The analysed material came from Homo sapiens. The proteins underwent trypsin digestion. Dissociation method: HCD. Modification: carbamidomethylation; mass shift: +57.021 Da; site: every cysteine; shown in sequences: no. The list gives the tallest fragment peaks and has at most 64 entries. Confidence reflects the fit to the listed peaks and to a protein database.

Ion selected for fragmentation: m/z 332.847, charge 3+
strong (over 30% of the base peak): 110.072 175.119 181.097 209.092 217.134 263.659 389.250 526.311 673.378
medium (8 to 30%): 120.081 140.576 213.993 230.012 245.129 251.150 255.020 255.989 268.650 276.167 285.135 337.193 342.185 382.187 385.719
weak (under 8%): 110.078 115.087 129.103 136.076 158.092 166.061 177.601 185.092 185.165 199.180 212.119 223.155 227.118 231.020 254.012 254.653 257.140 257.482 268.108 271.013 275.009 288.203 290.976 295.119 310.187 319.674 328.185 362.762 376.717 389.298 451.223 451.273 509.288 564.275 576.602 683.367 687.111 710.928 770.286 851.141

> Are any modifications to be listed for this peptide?
No modification to report.

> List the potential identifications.
EPPFHLTR - 99%

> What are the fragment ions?
526.311 y4; 263.659 y4(2+); 389.250 y3; 217.134 internal PF-CO; 209.092 b2-H2O; 673.378 y5; 110.072 H immonium; 175.119 y1; 385.719 y6(2+); 276.167 y2; 285.135 internal FH; 337.193 y5(2+); 251.150 internal HL; 120.081 F immonium; 245.129 internal PF; 382.187 internal PFH; 223.155 internal HL-CO; 509.288 y4-NH3; 257.140 internal FH-CO; 254.653 y4-H2O(2+); 158.092 y1-NH3; 376.717 y6-H2O(2+); 328.185 y5-H2O(2+); 257.482 y6(3+)